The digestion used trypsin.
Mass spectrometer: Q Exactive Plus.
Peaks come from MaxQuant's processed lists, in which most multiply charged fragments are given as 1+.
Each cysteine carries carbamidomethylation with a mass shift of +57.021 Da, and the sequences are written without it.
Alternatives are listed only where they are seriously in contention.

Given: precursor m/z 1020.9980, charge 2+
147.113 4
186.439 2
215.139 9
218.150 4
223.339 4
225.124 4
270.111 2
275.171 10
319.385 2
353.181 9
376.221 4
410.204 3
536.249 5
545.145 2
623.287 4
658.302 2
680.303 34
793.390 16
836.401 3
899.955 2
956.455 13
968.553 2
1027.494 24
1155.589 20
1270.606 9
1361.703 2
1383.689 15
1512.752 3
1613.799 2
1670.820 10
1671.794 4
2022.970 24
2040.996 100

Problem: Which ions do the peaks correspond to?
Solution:
147.113: y1
218.150: y2
275.171: y3
376.221: y4
536.249: y5
623.287: y6
680.303: y7
793.390: y8
956.455: y9
1027.494: y10
1155.589: y11
1270.606: y12
1383.689: y13
1512.752: y14
1613.799: y15
1670.820: y16
658.302: b6
1361.703: b12
225.124: b2-H2O
353.181: b3-H2O
410.204: b4-H2O
215.139: a2
2040.996: p

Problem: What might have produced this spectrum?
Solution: ELQGTELDKAYIGSCTGAK, firm

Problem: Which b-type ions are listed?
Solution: b6 and b12.